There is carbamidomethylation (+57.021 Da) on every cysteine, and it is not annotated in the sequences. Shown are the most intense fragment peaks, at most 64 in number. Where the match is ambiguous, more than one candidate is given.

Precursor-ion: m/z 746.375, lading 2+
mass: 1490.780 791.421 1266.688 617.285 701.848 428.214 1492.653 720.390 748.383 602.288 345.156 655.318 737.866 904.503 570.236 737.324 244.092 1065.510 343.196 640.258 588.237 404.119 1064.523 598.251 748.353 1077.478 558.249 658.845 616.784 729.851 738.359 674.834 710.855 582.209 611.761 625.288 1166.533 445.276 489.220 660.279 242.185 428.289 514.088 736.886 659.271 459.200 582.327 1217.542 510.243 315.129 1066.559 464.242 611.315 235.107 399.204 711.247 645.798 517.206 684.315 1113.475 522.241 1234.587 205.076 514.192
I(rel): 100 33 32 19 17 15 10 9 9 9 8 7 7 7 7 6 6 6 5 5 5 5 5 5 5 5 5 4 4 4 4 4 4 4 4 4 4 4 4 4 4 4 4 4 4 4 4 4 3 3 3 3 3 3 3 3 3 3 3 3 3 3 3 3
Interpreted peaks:
- 445.276: y4
- 720.390: y7
- 791.421: y8
- 904.503: y9
- 1064.523: y10
- 710.855: y13^2+
- 428.214: b4
- 588.237: b5
- 242.185: y2-H2O
- 645.798: y12-NH3^2+
- 701.848: y13-H2O^2+
- 570.236: b5-H2O
- 684.315: b6-NH3
- 737.866: precursor-NH3^2+
- 345.156: int CIA
- 404.119: int NEC
- 517.206: int LNEC
Match: ALNECIASTSNALK
Match confidence: very likely, 90%
Close rivals: none found
PTMs: only the fixed ones
Explained intensity: 29%
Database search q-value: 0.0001
Measured neutral mass: 1490.735 Da
Residues whose order the peaks leave open: L2-E4, S8-S10, N11-K14

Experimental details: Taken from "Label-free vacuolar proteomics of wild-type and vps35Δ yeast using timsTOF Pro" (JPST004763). organism=Saccharomyces cerevisiae. Sample details: strain: BY4741; material: isolated vacuoles; genotype: vps35 deletion; time: stationary phase. Digestion protease: trypsin. Mass spectrometer: timsTOF Pro.